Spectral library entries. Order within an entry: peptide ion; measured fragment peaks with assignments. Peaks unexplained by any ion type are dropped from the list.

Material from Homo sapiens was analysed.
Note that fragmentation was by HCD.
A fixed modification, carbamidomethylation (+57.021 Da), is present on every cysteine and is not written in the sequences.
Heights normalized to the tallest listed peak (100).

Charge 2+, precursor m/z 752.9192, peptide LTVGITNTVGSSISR
175.119=4% = y1
187.144=16% = a2
197.128=31% = b2-H2O
215.138=25% = b2
258.144=14% = int TVG
262.150=5% = y2
270.180=4% = int VGI
272.159=5% = int GIT
296.196=12% = b3-H2O
343.233=6% = a4
353.220=18% = b4-H2O
371.229=33% = b4
466.306=8% = b5-H2O
549.298=5% = y5
606.320=48% = y6
705.391=21% = y7
743.906=5% = prec-H2O++
806.430=25% = y8
903.455=5% = y9-NH3
920.477=31% = y9
1004.493=6% = y10-NH3
1021.526=100% = y10
1134.602=12% = y11
1191.632=50% = y12
Estimated probability: 0.99

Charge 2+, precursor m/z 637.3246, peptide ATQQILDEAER
145.098=6% = a2
155.082=13% = b2-H2O
173.093=8% = b2
175.120=18% = y1
212.104=4% = int TQ-H2O
230.115=4% = int TQ
257.125=14% = int QQ
283.141=15% = b3-H2O
304.164=8% = y2
358.175=7% = y3-NH3
375.201=10% = y3
411.202=3% = b4-H2O
429.210=16% = b4
504.243=31% = y4
542.278=40% = y9-H2O++
619.270=56% = y5
628.318=19% = prec-H2O++
732.354=100% = y6
845.438=53% = y7
955.489=8% = y8-H2O
956.473=12% = y8-NH3
973.499=42% = y8
1084.536=8% = y9-NH3
1101.563=12% = y9
Estimated probability: 0.99

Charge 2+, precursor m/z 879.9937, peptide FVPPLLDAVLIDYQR
120.081=5% = imm F
136.076=1% = imm Y
175.119=2% = y1
183.150=3% = int PL-CO
211.145=3% = int PL
219.150=7% = a2
247.145=4% = b2
308.197=4% = int PPL
324.228=1% = int PLL
421.282=4% = int PPLL
439.256=1% = int PLLD
466.242=8% = y3
536.309=5% = int PPLLD
581.269=3% = y4
607.345=1% = int PPLLDA
694.353=4% = y5
708.399=6% = y12++
756.925=100% = y13++
807.438=6% = y6
906.505=4% = y7
977.544=5% = y8
1092.569=7% = y9
1205.655=5% = y10
1318.737=3% = y11
1415.792=6% = y12
1512.842=4% = y13
Estimated probability: 0.99